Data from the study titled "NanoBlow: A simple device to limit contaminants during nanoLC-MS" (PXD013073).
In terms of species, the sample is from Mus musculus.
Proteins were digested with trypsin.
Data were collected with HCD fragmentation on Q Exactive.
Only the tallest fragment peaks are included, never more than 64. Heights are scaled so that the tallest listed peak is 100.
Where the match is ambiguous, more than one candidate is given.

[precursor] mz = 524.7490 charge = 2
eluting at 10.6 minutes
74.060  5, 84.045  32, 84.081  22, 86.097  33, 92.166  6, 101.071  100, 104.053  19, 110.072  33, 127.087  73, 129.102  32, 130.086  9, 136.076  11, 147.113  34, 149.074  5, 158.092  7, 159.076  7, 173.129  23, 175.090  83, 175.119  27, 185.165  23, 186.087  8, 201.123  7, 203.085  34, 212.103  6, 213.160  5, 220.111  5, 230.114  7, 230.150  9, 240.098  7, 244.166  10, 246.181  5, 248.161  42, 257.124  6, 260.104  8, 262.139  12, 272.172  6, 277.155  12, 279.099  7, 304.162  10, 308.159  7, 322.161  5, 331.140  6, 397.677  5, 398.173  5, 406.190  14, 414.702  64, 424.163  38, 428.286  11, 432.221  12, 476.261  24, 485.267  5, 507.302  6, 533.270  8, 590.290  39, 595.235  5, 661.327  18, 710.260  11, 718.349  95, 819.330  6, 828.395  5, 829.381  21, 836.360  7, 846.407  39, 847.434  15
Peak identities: Imm-Q 101.071; y7 718.349; a2 175.090; y8-H2O 2+ 414.702; y5 590.290; y8 846.407; b2 203.085; Imm-E-H2O 84.045; y1 175.119; y8-NH3 829.381; Imm-M 104.053; y6 661.327; y3 432.221; y2 304.162; int(GAG) 186.087; y4 533.270; int(AGT) 230.114; y1-NH3 158.092; int(AGT-H2O) 212.103; int(QGA) 257.124; b3 331.140; y8-H2O 828.395; Imm-T 74.060; y6-H2O 2+ 322.161
Suggested sequence: AMQGAGTQER (99%)
Formula: C40H69N15O16S
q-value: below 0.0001
Protein's organism: Mus musculus
Order not shown by the fragments: A1-M2